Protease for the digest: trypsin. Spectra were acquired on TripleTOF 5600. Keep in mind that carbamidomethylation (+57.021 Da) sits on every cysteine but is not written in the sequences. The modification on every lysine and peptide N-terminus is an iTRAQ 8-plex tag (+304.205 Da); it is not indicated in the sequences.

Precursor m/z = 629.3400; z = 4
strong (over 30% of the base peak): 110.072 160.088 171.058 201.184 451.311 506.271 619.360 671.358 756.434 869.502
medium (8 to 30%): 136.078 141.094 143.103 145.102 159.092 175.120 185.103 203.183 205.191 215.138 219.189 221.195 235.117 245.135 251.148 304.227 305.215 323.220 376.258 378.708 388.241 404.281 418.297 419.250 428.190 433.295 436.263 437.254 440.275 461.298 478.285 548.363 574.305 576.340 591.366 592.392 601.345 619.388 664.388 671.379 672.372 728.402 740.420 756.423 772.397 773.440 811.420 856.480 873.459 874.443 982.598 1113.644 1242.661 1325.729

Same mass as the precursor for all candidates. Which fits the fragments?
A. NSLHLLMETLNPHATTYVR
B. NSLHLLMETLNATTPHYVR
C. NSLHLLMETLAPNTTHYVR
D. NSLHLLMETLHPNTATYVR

Candidate B. Counting the matched b and y ions gives 10 for A, 14 for B, 11 for C and 10 for D.

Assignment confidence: 99%
Assigned peaks:
immonium H	110.072
y5	671.358
b3	619.360
b4	756.434
b5	869.502
b1	419.250
immonium Y	136.078
b6	982.598
b9 2+	672.372
y1	175.120
y3	437.254
b8	1242.661
b9-H2O	1325.729
b7	1113.644
y7	873.459
y4	574.305
a3	591.366
y6	772.397
a2	478.285